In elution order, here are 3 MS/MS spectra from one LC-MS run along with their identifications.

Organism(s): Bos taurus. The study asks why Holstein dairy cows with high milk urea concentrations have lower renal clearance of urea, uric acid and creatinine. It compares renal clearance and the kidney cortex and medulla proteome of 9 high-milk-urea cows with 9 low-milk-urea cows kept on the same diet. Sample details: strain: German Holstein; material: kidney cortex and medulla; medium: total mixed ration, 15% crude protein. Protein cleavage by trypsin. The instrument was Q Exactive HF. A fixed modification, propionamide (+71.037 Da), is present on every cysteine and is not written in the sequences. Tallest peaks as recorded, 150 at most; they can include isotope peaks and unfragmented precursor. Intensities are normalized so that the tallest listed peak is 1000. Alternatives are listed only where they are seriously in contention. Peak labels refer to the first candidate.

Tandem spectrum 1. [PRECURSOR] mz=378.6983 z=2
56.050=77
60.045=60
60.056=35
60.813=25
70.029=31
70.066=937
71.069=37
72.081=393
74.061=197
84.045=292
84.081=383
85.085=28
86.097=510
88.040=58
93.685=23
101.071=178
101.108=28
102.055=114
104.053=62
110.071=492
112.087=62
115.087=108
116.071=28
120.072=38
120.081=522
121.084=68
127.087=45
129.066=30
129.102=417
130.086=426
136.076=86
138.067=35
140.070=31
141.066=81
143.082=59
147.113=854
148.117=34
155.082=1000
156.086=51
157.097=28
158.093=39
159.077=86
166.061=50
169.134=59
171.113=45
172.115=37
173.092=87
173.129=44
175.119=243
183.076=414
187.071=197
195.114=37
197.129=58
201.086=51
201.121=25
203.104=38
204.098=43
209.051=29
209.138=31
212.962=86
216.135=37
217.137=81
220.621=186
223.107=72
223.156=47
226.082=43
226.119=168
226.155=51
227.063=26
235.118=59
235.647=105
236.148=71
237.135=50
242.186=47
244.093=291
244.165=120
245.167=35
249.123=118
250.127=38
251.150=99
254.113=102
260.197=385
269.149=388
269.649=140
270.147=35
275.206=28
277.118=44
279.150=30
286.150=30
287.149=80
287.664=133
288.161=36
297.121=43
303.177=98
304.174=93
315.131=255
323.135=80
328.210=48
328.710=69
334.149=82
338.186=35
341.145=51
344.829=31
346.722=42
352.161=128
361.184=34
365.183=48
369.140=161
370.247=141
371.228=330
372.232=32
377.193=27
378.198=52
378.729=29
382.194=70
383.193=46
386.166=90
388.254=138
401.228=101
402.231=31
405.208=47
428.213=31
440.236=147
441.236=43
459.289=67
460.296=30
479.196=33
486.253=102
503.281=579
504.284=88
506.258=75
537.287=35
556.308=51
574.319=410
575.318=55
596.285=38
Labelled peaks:
ion	m/z
a2	155.082
y1	147.113
y4	503.281
imm L/I	86.097
y1-NH3	130.086
y1-H2O	129.102
b2	183.076
y5	574.319
y2	260.197
imm K-NH3	84.081
y3-NH3	371.228
a1	84.045
int ADQ	315.131
imm Q	101.071
a3	226.119
b4	369.140
y3-H2O	370.247
y3	388.254
y5^2+	287.664
y4-NH3	486.253
b3	254.113
int AADQ	386.166
y4 13C	504.284
imm D	88.040
y5 13C	575.318
a2 13C	156.086
a4	341.145
y5-H2O	556.308
y2-H2O	242.186
y1 13C	148.117
y3-NH3 13C	372.232
int ADQI	428.213
y5-NH3^2+	279.150
imm K	101.108
imm K-NH3 13C	85.085
Sequences that fit:
1. (pyro)-QAADQIK [0.99]

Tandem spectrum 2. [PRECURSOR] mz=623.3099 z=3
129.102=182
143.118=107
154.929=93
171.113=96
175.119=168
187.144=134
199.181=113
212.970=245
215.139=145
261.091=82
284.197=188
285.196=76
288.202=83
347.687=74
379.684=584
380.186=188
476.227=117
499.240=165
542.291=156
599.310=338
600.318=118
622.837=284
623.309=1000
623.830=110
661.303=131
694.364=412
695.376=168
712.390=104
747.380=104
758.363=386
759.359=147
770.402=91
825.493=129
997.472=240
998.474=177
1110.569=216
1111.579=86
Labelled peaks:
ion	m/z
prec^3+	623.309
y7^2+	379.684
y7-CH4SO	694.364
y7	758.363
b8	997.472
b9	1110.569
y7^2+ 13C	380.186
b8 13C	998.474
y1	175.119
b8^2+	499.240
y6	661.303
y4	476.227
b9 13C	1111.579
y7-CH4SO^2+	347.687
Sequences that fit:
1. KTHLCDVEIPGQGPM(ox)R [0.90]

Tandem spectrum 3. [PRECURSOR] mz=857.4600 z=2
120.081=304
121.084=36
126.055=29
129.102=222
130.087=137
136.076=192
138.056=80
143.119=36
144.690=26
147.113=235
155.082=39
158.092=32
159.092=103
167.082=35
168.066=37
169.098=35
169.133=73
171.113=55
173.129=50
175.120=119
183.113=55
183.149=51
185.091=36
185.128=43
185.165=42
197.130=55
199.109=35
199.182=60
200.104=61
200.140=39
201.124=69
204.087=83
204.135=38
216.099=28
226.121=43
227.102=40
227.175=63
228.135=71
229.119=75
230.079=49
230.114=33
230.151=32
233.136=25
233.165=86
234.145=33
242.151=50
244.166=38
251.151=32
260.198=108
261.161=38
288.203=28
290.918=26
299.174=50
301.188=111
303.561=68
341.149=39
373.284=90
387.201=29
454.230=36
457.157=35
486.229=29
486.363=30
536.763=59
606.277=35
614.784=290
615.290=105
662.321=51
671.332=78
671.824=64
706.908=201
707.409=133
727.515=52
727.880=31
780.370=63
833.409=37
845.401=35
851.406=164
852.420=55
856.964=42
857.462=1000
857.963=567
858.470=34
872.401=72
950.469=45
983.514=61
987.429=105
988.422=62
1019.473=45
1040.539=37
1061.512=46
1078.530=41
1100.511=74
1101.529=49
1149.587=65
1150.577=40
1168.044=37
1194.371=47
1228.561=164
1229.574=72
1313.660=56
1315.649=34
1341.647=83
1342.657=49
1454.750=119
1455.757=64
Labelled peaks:
ion	m/z
b10^2+	614.784
y1	147.113
y1-H2O	129.102
y12^2+	706.908
b10	1228.561
y1-NH3	130.087
y12^2+ 13C	707.409
b12	1454.750
y2	260.198
b8	987.429
b10^2+ 13C	615.290
imm W	159.092
y3	373.284
b11	1341.647
b11^2+	671.332
b9	1100.511
b10 13C	1229.574
b7	872.401
b12 13C	1455.757
a11	1313.660
y6	727.515
b11-H2O^2+	662.321
b11 13C	1342.657
b10-NH3^2+	606.277
b12^2+	727.880
y4	486.363
Sequences that fit:
1. WDGRDLEDLQILIK [0.99]